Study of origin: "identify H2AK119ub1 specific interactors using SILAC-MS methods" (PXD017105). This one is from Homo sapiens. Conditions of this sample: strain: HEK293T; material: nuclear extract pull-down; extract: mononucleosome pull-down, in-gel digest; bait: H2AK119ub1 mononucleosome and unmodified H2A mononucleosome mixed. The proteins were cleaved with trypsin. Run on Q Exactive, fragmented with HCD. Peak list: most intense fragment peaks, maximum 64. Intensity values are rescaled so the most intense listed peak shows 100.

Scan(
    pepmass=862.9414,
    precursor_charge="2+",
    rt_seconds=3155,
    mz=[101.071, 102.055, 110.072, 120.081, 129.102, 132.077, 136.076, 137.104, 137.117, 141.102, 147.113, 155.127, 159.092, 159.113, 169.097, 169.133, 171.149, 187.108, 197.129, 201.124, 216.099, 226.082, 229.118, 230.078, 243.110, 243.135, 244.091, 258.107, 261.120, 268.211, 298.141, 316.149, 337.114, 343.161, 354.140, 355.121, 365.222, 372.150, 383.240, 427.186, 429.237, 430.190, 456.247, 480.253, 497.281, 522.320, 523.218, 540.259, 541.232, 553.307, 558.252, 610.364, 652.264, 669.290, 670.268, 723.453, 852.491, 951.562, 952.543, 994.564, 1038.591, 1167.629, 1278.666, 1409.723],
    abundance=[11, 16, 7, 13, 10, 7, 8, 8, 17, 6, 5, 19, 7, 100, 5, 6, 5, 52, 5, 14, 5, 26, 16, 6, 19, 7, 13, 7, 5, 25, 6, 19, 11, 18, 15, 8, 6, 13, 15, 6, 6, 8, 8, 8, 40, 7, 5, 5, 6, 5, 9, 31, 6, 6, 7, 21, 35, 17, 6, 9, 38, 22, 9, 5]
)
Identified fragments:
m/z 155.127: y1+ +K[Label:13C(6)15N(2)]
m/z 268.211: y2+ +L
m/z 383.240: y3+ +D
m/z 497.281: y4+ +N
m/z 610.364: y5+ +I
m/z 723.453: y6+ +I
m/z 852.491: y7+ +E
m/z 951.562: y8+ +V
m/z 1038.591: y9+ +S
m/z 1167.629: y10+ +E
m/z 1409.723: y12+ +NQ
m/z 187.108: b2+ +SV
m/z 316.149: b3+ +E
m/z 430.190: b4+ +N
m/z 558.252: b5+ +Q
m/z 137.117: y1-H2O+
m/z 365.222: y3-H2O+
m/z 480.253: y4-NH3+
m/z 1278.666: y11-NH3+
m/z 169.097: b2-H2O+
m/z 298.141: b3-H2O+
m/z 541.232: b5-NH3+
m/z 669.290: b6-H2O+
m/z 670.268: b6-NH3+
m/z 159.113: a2+
m/z 201.124: int(VE-CO)
m/z 216.099: int(EN-CO)
m/z 226.082: int(EN-H2O)
m/z 229.118: int(VE)
m/z 230.078: int(ND)
m/z 243.110: int(NQ)
m/z 243.135: int(EI)
m/z 244.091: int(EN)
m/z 258.107: int(QE)
m/z 343.161: int(VEN)
m/z 354.140: int(ENQ-H2O)
m/z 372.150: int(ENQ)
m/z 429.237: int(SVEI)
m/z 456.247: int(IIND)
m/z 101.071: imm(Q)
m/z 102.055: imm(E)
Match: SVENQESVEIINDLK[Label:13C(6)15N(2)]
Confidence in the match: secure
Mods: a heavy SILAC label on K15
Bonds covered: 13 of 14
Measured neutral mass: 1723.868 Da